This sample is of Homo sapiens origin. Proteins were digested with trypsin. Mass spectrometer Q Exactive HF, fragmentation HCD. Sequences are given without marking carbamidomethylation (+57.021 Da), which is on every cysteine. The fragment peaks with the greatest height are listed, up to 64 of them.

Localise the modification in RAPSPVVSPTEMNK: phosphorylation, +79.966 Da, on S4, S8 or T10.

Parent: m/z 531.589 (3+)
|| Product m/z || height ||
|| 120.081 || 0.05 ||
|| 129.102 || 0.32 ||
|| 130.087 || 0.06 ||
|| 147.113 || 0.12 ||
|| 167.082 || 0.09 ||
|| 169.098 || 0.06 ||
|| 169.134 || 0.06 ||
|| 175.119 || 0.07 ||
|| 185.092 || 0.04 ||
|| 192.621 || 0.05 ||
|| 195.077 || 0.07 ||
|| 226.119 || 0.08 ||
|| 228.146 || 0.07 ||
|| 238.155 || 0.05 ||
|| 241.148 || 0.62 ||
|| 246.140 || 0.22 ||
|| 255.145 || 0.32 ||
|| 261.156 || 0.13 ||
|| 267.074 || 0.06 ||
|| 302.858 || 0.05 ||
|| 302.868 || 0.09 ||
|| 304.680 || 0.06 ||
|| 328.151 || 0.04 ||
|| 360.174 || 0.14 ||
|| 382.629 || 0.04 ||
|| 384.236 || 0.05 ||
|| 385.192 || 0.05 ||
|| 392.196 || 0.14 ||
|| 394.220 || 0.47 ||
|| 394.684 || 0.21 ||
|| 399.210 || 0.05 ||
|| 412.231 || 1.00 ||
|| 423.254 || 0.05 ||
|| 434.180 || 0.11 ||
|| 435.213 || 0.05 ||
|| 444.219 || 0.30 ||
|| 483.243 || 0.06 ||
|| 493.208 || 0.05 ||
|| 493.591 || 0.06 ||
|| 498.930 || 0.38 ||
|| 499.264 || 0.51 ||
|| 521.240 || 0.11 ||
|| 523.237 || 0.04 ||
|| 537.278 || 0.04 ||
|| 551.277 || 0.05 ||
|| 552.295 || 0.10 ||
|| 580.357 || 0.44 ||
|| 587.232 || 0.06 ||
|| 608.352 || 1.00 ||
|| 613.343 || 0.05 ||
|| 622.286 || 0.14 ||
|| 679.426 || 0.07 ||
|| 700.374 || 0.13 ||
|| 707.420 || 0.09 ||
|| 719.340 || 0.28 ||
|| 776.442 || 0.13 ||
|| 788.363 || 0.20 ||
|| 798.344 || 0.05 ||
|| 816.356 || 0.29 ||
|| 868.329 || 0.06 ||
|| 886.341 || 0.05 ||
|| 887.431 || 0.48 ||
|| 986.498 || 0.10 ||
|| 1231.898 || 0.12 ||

y_6++ at 360.174, y_5 at 622.286 and y_6 at 719.340: consistent with S8, not with T10. Compatible with b_5++ at 255.145, b_4 at 412.231 and b_6 at 608.352: S8. Not compatible: S4. It is on S8, making the peptide RAPSPVVS[Phospho]PTEMNK.

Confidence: very high, 99%
Explained peaks: y_1-H2O 129.102; y_1-NH3 130.087; y_1 147.113; internal PS-H2O 167.082; internal AP 169.098; internal PS 185.092; b_2 228.146; b_5-H2O++ 246.140; b_5++ 255.145; y_2 261.156; internal VS[Phospho] 267.074; b_6++ 304.680; internal PTE 328.151; y_6++ 360.174; a_4 384.236; y_3 392.196; b_4-H2O 394.220; y_7-H3PO4++ 394.684; b_4 412.231; y_8-H3PO4++ 444.219; y_8++ 493.208; p-H3PO4+++ 498.930; p-H3PO4+++ 13C 499.264; y_4 521.240; b_11-H3PO4++ 552.295; a_6 580.357; b_6 608.352; y_5 622.286; a_7 679.426; b_7 707.420; y_6 719.340; b_8-H3PO4 776.442; y_7-H3PO4 788.363; y_7-H2O 868.329; y_7 886.341; y_8-H3PO4 887.431; y_9-H3PO4 986.498